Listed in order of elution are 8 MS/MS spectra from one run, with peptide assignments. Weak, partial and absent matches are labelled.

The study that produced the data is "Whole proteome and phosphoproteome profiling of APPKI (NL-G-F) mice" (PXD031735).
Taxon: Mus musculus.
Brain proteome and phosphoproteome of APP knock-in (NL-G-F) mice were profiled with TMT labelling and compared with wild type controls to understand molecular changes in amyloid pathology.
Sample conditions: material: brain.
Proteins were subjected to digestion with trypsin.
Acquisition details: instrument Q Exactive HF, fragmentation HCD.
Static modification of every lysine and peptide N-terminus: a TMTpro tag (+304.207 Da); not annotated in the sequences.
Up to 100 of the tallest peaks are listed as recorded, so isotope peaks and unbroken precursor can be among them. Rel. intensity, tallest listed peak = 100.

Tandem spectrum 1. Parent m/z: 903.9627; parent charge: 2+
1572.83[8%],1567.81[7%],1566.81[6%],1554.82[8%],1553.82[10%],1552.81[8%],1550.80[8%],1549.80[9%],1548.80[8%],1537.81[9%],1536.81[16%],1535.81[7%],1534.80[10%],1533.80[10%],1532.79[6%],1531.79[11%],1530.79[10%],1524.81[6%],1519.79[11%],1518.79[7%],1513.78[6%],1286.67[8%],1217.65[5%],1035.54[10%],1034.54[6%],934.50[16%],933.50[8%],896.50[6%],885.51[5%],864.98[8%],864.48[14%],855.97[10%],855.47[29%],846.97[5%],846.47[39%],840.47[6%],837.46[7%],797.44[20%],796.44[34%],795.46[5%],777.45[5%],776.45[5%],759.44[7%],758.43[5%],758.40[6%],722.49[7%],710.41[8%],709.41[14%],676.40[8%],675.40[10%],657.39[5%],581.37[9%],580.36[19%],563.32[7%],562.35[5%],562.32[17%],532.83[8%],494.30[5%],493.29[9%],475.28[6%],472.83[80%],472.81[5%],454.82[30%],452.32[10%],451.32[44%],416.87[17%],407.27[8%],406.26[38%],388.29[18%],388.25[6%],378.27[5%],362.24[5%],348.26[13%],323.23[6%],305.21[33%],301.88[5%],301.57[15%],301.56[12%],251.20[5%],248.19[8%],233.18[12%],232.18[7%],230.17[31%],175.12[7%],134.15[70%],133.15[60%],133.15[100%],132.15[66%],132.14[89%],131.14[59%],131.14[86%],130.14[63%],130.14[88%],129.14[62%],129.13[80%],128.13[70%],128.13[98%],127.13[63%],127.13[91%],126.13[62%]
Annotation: 451.32 y_1 +K, 580.36 y_2 +E, 709.41 y_3 +E, 796.44 y_4 +S, 933.50 y_5 +H, 1034.54 y_6 +T, 406.26 b_1 +T, 493.29 b_2 +S, 562.35 y_2-H2O, 475.28 b_2-H2O, 562.32 b_3-H3PO4, 675.40 b_4-H3PO4, 776.45 b_5-H3PO4, 378.27 a_1, 305.21 tag ion, 126.13 reporter ion, 127.13 reporter ion, 127.13 reporter ion, 128.13 reporter ion, 128.13 reporter ion, 129.13 reporter ion, 129.14 reporter ion, 130.14 reporter ion, 130.14 reporter ion, 131.14 reporter ion, 131.14 reporter ion, 132.14 reporter ion, 132.15 reporter ion, 133.15 reporter ion, 133.15 reporter ion, 134.15 reporter ion, 407.27 b_1 M+1, 452.32 y_1 M+1, 494.30 b_2 M+1, 563.32 b_3-H3PO4 M+1, 581.37 y_2 M+1, 676.40 b_4-H3PO4 M+1, 710.41 y_3 M+1, 777.45 b_5-H3PO4 M+1, 797.44 y_4 M+1
Suggested sequence: TSS[Phospho]LTHSEEK [fairly confident]; or TSSLT[Phospho]HSEEK [doubtful]
Intensity explained: 70%
Protein match: Ran-binding protein 3 (Ranbp3, Q9CT10)
Precursor neutral mass: 1805.911 Da

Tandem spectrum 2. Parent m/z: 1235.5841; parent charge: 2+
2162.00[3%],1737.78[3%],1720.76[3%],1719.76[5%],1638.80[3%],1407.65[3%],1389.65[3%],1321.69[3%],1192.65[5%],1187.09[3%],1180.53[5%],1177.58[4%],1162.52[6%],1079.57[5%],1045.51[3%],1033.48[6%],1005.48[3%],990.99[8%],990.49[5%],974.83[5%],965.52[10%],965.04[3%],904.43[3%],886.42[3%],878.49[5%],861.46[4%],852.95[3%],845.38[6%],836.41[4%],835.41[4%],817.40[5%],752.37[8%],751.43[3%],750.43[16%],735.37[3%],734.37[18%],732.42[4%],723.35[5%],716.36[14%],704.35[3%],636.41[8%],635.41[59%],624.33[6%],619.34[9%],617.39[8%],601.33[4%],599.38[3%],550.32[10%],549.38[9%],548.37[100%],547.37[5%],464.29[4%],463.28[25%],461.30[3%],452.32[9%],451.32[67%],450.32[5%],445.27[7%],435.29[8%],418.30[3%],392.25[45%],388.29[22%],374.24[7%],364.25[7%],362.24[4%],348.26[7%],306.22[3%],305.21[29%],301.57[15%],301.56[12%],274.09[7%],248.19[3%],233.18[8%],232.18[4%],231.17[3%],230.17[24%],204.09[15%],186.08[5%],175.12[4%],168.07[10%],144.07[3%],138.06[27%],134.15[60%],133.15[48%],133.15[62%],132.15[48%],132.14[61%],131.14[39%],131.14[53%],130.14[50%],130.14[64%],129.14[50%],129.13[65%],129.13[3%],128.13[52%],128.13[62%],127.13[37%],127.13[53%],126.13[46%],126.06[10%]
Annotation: 451.32 y_1 +K, 548.37 y_2 +P, 635.41 y_3 +S, 750.43 y_4 +D, 878.49 y_5 +Q, 965.52 y_6 +S, 1079.57 y_7 +N, 1192.65 y_8 +L, 1321.69 y_9 +E, 392.25 b_1 +S, 463.28 b_2 +A, 550.32 b_3 +S, 752.37 b_5 +SD, 617.39 y_3-H2O, 732.42 y_4-H2O, 861.46 y_5-NH3, 445.27 b_2-H2O, 619.34 b_4-H2O, 734.37 b_5-H2O, 835.41 b_6-H3PO4, 1180.53 b_9-H3PO4, 1407.65 b_11-H3PO4, 1737.78 b_14-H3PO4, 364.25 a_1, 435.29 a_2, 305.21 tag ion, 126.13 reporter ion, 127.13 reporter ion, 127.13 reporter ion, 128.13 reporter ion, 128.13 reporter ion, 129.13 reporter ion, 129.13 reporter ion, 129.14 reporter ion, 130.14 reporter ion, 130.14 reporter ion, 131.14 reporter ion, 131.14 reporter ion, 132.14 reporter ion, 132.15 reporter ion, 133.15 reporter ion, 133.15 reporter ion, 134.15 reporter ion, 306.22 tag ion M+1, 452.32 y_1 M+1, 464.29 b_2 M+1, 549.38 y_2 M+1, 636.41 y_3 M+1, 735.37 b_5-H2O M+1, 751.43 y_4 M+1
Suggested sequence: SASSDT[Phospho]SEELNSQDSPK [tentative]; or SASSDTS[Phospho]EELNSQDSPK [doubtful]; or SASS[Phospho]DTSEELNSQDSPK [doubtful]
Protein match: Na(+)/H(+) exchange regulatory cofactor NHE-RF1 (Nherf1, P70441)
Precursor neutral mass: 2469.154 Da

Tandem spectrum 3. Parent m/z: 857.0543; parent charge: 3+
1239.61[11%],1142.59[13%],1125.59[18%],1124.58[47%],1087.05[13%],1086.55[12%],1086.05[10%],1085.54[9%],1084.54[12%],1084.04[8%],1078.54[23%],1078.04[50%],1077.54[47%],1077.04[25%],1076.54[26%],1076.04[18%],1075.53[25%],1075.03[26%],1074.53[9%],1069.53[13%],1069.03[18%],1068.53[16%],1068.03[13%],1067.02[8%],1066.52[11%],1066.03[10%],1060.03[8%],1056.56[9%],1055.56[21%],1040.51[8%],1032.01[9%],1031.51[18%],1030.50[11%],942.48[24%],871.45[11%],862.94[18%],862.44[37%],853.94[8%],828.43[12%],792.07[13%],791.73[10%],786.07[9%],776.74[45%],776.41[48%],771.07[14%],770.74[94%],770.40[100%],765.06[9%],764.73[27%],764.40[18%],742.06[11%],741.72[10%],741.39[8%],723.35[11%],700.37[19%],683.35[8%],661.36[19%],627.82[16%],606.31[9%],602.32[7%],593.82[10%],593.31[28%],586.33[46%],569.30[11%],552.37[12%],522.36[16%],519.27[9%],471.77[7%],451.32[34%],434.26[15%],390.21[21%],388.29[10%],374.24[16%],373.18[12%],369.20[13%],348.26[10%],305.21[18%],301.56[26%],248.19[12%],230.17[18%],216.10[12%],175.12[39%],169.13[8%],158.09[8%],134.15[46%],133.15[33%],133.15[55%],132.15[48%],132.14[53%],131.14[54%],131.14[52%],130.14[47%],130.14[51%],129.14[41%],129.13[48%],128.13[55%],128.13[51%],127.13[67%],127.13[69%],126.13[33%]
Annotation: 175.12 y_1 +R, 390.21 y_3 +SQ, 586.33 y_5 +PV, 700.37 y_6 +N, 828.43 y_7 +Q, 942.48 y_8 +N, 1055.56 y_9 +L, 158.09 y_1-NH3, 373.18 y_3-NH3, 569.30 y_5-NH3, 683.35 y_6-NH3, 519.27 y_9-H2O²⁺, 1124.58 y_10-H3PO4, 1239.61 y_11-H3PO4, 862.44 y_15-H3PO4²⁺, 1040.51 b_6-CH4SO, 305.21 tag ion, 126.13 reporter ion, 127.13 reporter ion, 127.13 reporter ion, 128.13 reporter ion, 128.13 reporter ion, 129.13 reporter ion, 129.14 reporter ion, 130.14 reporter ion, 130.14 reporter ion, 131.14 reporter ion, 131.14 reporter ion, 132.14 reporter ion, 132.15 reporter ion, 133.15 reporter ion, 133.15 reporter ion, 134.15 reporter ion, 862.94 y_15-H3PO4²⁺ M+1, 1056.56 y_9 M+1, 1125.59 y_10-H3PO4 M+1
Suggested sequence: S[Phospho]M[Oxidation]ESLRQDS[Phospho]LNQNPVSQR [leaning]; or SM[Oxidation]ES[Phospho]LRQDS[Phospho]LNQNPVSQR [doubtful]
Protein match: Glutamate receptor ionotropic, NMDA 2A (Grin2a, P35436)
Precursor neutral mass: 2568.141 Da

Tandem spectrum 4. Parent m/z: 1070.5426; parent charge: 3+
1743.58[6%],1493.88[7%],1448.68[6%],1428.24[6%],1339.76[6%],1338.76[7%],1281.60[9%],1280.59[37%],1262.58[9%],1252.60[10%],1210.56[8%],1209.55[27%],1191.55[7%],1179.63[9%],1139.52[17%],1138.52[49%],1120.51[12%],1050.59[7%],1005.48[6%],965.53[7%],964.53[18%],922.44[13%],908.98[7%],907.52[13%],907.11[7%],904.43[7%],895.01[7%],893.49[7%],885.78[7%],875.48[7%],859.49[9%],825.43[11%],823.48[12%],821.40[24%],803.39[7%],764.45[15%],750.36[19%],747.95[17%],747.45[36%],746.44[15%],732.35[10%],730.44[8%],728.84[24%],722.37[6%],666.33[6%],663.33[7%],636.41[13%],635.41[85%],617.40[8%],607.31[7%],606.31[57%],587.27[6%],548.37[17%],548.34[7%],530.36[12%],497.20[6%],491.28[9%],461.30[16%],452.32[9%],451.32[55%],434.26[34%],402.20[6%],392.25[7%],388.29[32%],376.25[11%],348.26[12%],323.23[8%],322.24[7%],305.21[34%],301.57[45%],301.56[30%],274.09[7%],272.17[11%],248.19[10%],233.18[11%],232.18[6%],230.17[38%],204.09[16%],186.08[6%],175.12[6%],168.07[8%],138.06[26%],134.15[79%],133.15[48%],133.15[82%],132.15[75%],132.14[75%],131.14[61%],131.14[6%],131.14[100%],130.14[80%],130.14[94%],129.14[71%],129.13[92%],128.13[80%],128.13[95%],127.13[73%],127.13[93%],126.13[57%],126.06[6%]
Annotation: 451.32 y_1 +K, 635.41 y_3 +PS, 764.45 y_4 +E, 893.49 y_5 +E, 964.53 y_6 +A, 1493.88 y_8 +PK, 747.45 y_8²⁺, 907.11 y_21³⁺, 434.26 b_1 +E, 491.28 b_2 +G, 606.31 b_3 +D, 663.33 b_4 +G, 750.36 b_5 +S, 821.40 b_6 +A, 922.44 b_7 +T, 1138.52 b_9 +TD, 1209.55 b_10 +A, 1280.59 b_11 +A, 1448.68 b_13 +PA, 617.40 y_3-H2O, 746.44 y_4-H2O, 875.48 y_5-H2O, 732.35 b_5-H2O, 803.39 b_6-H2O, 904.43 b_7-H2O, 1005.48 b_8-H2O, 1120.51 b_9-H2O, 1191.55 b_10-H2O, 1262.58 b_11-H2O, 722.37 a_5, 1252.60 a_11, 530.36 internal PK, 730.44 internal PKAE, 859.49 internal PKAEE, 305.21 tag ion, 126.13 reporter ion, 127.13 reporter ion, 127.13 reporter ion, 128.13 reporter ion, 128.13 reporter ion, 129.13 reporter ion, 129.14 reporter ion, 130.14 reporter ion, 130.14 reporter ion, 131.14 reporter ion, 131.14 reporter ion, 131.14 reporter ion, 132.14 reporter ion, 132.15 reporter ion, 133.15 reporter ion, 133.15 reporter ion, 134.15 reporter ion, 452.32 y_1 M+1, 607.31 b_3 M+1, 636.41 y_3 M+1, 747.95 y_8²⁺ M+1, 965.53 y_6 M+1, 1139.52 b_9 M+1, 1210.56 b_10 M+1, 1281.60 b_11 M+1
Suggested sequence: EGDGSATTDAAPATS[Phospho]PKAEEPSK [confident]
Intensity explained: 80%
Protein match: Neuromodulin (Gap43, P06837)
Precursor neutral mass: 3208.606 Da

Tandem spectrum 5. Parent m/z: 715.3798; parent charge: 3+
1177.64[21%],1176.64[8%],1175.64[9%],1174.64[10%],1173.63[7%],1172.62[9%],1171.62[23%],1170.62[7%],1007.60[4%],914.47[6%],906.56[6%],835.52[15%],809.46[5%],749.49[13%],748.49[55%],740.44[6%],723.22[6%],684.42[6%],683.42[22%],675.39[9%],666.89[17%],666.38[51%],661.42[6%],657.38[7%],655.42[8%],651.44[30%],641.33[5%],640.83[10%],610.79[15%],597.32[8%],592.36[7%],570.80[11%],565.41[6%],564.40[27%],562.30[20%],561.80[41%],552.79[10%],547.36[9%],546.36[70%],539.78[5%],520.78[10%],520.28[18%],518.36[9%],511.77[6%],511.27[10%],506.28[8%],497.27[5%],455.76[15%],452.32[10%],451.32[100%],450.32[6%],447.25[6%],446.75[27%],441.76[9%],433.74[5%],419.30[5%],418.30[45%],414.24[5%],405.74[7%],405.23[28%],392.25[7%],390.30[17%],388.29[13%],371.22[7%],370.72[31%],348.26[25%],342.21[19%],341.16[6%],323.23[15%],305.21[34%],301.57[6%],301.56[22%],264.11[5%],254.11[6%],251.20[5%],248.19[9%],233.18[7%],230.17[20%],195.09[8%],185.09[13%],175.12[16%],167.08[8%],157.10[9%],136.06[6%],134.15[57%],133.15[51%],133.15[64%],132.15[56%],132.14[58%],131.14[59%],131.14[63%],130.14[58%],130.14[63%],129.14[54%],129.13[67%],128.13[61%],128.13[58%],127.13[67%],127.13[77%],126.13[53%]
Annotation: 451.32 y_1 +K, 564.40 y_2 +I, 651.44 y_3 +S, 748.49 y_4 +P, 835.52 y_5 +S, 906.56 y_6 +A, 1007.60 y_7 +T, 418.30 b_1 +L, 546.36 b_2 +Q, 683.42 b_3 +H, 342.21 b_3²⁺, 740.44 b_4 +G, 370.72 b_4²⁺, 666.38 b_3-NH3, 809.46 b_5-H3PO4, 405.23 b_5-H3PO4²⁺, 455.76 b_6-H3PO4²⁺, 520.28 b_7-H3PO4²⁺, 570.80 b_8-H3PO4²⁺, 610.79 b_8-H2O²⁺, 390.30 a_1, 518.36 a_2, 655.42 a_3, 157.10 internal SP-CO, 167.08 internal SP-H2O, 185.09 internal SP, 195.09 internal HG, 305.21 tag ion, 126.13 reporter ion, 127.13 reporter ion, 127.13 reporter ion, 128.13 reporter ion, 128.13 reporter ion, 129.13 reporter ion, 129.14 reporter ion, 130.14 reporter ion, 130.14 reporter ion, 131.14 reporter ion, 131.14 reporter ion, 132.14 reporter ion, 132.15 reporter ion, 133.15 reporter ion, 133.15 reporter ion, 134.15 reporter ion, 371.22 b_4²⁺ M+1, 405.74 b_5-H3PO4²⁺ M+1, 419.30 b_1 M+1, 452.32 y_1 M+1, 520.78 b_7-H3PO4²⁺ M+1, 547.36 b_2 M+1, 565.41 y_2 M+1, 684.42 b_3 M+1, 749.49 y_4 M+1
Suggested sequence: LQHGS[Phospho]TETASPSIK [leaning]; or LQHGST[Phospho]ETASPSIK [doubtful]
Protein match: Neuron navigator 1 (Nav1, Q8CH77)
Precursor neutral mass: 2143.118 Da

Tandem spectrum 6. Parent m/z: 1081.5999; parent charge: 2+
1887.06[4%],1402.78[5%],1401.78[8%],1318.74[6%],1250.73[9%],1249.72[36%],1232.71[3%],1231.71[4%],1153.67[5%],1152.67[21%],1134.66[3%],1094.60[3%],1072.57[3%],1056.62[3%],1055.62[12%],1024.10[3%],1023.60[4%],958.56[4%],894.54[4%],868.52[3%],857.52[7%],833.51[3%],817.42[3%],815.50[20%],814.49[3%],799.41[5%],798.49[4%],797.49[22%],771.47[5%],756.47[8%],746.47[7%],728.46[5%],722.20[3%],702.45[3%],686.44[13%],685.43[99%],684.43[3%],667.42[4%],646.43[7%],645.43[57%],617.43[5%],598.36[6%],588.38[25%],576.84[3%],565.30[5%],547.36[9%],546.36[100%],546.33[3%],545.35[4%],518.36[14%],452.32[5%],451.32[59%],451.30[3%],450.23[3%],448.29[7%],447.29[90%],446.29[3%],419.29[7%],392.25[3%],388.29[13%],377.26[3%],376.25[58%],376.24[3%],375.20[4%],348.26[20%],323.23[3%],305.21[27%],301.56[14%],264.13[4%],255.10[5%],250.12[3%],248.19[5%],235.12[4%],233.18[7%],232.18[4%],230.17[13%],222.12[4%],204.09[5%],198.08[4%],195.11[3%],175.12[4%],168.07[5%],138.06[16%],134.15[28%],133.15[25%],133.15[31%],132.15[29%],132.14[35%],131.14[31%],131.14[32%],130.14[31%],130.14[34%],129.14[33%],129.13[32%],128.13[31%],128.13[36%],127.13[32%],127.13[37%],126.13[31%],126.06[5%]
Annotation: 451.32 y_1 +K, 588.38 y_2 +H, 685.43 y_3 +P, 756.47 y_4 +A, 857.52 y_5 +T, 958.56 y_6 +T, 1055.62 y_7 +P, 1152.67 y_8 +P, 576.84 y_8²⁺, 1249.72 y_9 +P, 376.25 b_1 +A, 447.29 b_2 +A, 546.36 b_3 +V, 645.43 b_4 +V, 746.47 b_5 +T, 667.42 y_3-H2O, 1134.66 y_8-H2O, 1231.71 y_9-H2O, 1318.74 y_10-H3PO4, 728.46 b_5-H2O, 815.50 b_6-H3PO4, 348.26 a_1, 419.29 a_2, 518.36 a_3, 617.43 a_4, 195.11 internal PP, 235.12 internal PH, 565.30 internal PPPTTA, 305.21 tag ion, 126.13 reporter ion, 127.13 reporter ion, 127.13 reporter ion, 128.13 reporter ion, 128.13 reporter ion, 129.13 reporter ion, 129.14 reporter ion, 130.14 reporter ion, 130.14 reporter ion, 131.14 reporter ion, 131.14 reporter ion, 132.14 reporter ion, 132.15 reporter ion, 133.15 reporter ion, 133.15 reporter ion, 134.15 reporter ion, 377.26 b_1 M+1, 448.29 b_2 M+1, 452.32 y_1 M+1, 547.36 b_3 M+1, 646.43 b_4 M+1, 686.44 y_3 M+1, 1056.62 y_7 M+1, 1153.67 y_8 M+1, 1232.71 y_9-H2O M+1, 1250.73 y_9 M+1
Suggested sequence: AAVVTS[Phospho]PPPTTAPHK [confident]
Intensity explained: 85%
Protein match: Alpha-adducin (Add1, Q9QYC0)
Precursor neutral mass: 2161.185 Da

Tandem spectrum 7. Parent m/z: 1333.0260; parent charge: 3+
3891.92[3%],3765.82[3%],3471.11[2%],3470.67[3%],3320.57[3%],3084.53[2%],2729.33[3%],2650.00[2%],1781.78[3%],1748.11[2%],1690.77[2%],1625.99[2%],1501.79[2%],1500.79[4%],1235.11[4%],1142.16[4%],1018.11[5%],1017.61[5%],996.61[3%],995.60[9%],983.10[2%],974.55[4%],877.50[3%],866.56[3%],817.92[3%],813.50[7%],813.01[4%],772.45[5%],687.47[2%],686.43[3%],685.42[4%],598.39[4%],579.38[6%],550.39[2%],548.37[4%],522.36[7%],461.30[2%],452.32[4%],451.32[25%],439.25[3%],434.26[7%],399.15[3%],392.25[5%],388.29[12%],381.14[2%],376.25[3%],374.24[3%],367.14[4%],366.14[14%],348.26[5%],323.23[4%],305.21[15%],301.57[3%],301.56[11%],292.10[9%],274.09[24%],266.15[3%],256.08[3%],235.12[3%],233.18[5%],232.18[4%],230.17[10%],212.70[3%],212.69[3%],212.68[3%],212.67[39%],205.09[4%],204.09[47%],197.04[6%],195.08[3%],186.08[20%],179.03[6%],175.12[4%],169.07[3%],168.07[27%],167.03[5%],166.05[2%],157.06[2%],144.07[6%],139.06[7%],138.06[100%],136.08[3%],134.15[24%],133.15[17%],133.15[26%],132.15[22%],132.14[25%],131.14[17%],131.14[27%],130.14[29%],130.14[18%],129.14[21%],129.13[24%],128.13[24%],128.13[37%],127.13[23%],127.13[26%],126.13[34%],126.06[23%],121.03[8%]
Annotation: 451.32 y_1 +K, 598.39 y_2 +F, 685.42 y_3 +S, 772.45 y_4 +S, 974.55 y_6 +TT, 1500.79 y_11, 434.26 b_1 +E, 866.56 b_2 +K, 995.60 b_3 +E, 1625.99 b_6 +PTK, 813.50 b_6²⁺, 983.10 b_9²⁺ +PLE, 1017.61 b_10-H3PO4²⁺, 305.21 tag ion, 126.13 reporter ion, 127.13 reporter ion, 127.13 reporter ion, 128.13 reporter ion, 128.13 reporter ion, 129.13 reporter ion, 129.14 reporter ion, 130.14 reporter ion, 130.14 reporter ion, 131.14 reporter ion, 131.14 reporter ion, 132.14 reporter ion, 132.15 reporter ion, 133.15 reporter ion, 133.15 reporter ion, 134.15 reporter ion, 452.32 y_1 M+1, 686.43 y_3 M+1, 996.61 b_3 M+1, 1018.11 b_10-H3PO4²⁺ M+1, 1501.79 y_11 M+1
Suggested sequence: EKEPTKPLES[Phospho]PTS[Phospho]PVSNETTSSFK [leaning]; or EKEPTKPLES[Phospho]PT[Phospho]SPVSNETTSSFK [doubtful]
Protein match: A-kinase anchor protein 12 (Akap12, Q9WTQ5)
Precursor neutral mass: 3996.056 Da

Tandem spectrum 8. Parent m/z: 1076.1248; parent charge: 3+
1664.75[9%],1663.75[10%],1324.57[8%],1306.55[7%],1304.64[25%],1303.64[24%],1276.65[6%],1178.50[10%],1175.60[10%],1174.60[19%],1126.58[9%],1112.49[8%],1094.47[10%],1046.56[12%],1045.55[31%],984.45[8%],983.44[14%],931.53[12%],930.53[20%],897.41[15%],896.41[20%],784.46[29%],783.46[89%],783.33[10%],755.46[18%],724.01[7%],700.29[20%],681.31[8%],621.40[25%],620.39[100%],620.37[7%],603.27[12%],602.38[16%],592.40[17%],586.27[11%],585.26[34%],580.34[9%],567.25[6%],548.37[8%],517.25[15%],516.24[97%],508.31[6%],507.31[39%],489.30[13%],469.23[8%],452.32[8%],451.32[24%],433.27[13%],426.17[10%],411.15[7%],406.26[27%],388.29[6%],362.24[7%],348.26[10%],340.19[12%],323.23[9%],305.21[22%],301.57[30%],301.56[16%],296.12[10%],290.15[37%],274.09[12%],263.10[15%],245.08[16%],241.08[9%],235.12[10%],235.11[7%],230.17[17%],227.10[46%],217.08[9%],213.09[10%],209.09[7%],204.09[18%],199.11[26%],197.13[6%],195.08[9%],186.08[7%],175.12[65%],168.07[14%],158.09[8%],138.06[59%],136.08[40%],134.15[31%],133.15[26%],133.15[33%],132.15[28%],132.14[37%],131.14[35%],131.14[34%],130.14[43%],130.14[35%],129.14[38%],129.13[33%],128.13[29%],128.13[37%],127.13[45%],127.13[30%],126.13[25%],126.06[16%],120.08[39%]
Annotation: 175.12 y_1 +R, 290.15 y_2 +D, 516.24 y_4 +PE, 406.26 b_1 +T, 507.31 b_2 +T, 620.39 b_3 +L, 783.46 b_4 +Y, 930.53 b_5 +F, 1045.55 b_6 +D, 1174.60 b_7 +E, 1303.64 b_8 +E, 158.09 y_1-NH3, 585.26 y_5-H3PO4, 700.29 y_6-H3PO4, 489.30 b_2-H2O, 602.38 b_3-H2O, 592.40 a_3, 755.46 a_4, 199.11 internal EP-CO, 209.09 internal EP-H2O, 217.08 internal TD, 227.10 internal EP, 235.11 internal FD-CO, 245.08 internal DE, 263.10 internal FD, 340.19 internal PEL, 426.17 internal YFD, 469.23 internal EPEL, 120.08 Imm-F, 136.08 Imm-Y, 305.21 tag ion, 126.13 reporter ion, 127.13 reporter ion, 127.13 reporter ion, 128.13 reporter ion, 128.13 reporter ion, 129.13 reporter ion, 129.14 reporter ion, 130.14 reporter ion, 130.14 reporter ion, 131.14 reporter ion, 131.14 reporter ion, 132.14 reporter ion, 132.15 reporter ion, 133.15 reporter ion, 133.15 reporter ion, 134.15 reporter ion, 508.31 b_2 M+1, 517.25 y_4 M+1, 586.27 y_5-H3PO4 M+1, 621.40 b_3 M+1, 784.46 b_4 M+1, 931.53 b_5 M+1, 1046.56 b_6 M+1, 1175.60 b_7 M+1, 1304.64 b_8 M+1
Suggested sequence: TTLYFDEEPELEM[Oxidation]ES[Phospho]LTDS[Phospho]PEDR [tentative]; or TTLYFDEEPELEM[Oxidation]ESLT[Phospho]DS[Phospho]PEDR [tentative]
Protein match: Protein piccolo (Pclo, Q9QYX7)
Precursor neutral mass: 3225.353 Da